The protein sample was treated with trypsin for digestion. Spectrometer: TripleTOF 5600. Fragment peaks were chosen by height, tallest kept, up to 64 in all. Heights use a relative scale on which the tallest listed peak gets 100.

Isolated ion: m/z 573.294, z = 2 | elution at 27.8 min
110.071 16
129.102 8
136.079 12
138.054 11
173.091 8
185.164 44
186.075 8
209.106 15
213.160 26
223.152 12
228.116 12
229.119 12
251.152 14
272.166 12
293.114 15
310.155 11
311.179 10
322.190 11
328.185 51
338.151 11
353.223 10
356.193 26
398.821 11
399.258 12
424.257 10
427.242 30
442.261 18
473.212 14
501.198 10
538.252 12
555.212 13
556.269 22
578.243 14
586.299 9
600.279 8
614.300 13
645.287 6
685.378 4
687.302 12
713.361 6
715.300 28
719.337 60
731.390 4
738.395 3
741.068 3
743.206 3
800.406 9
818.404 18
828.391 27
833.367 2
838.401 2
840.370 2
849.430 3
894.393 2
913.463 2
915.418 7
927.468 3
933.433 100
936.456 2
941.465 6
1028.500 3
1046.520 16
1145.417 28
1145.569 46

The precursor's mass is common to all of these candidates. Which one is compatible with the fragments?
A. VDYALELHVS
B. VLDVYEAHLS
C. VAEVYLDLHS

B: VLDVYEAHLS. For the b and y ions, the match counts are 2 for A, 8 for B and 2 for C.

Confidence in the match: 99%
Marked peaks:
- imm H, 110.071
- a2, 185.164
- b2, 213.160
- LD internal, 229.119
- HL internal, 251.152
- YE internal, 293.114
- AHL internal, 322.190
- b3, 328.185
- y3, 356.193
- y5, 556.269
- y6, 719.337
- y7, 818.404
- y8-H2O, 915.418
- y8, 933.433
- y9-H2O, 1028.500
- y9, 1046.520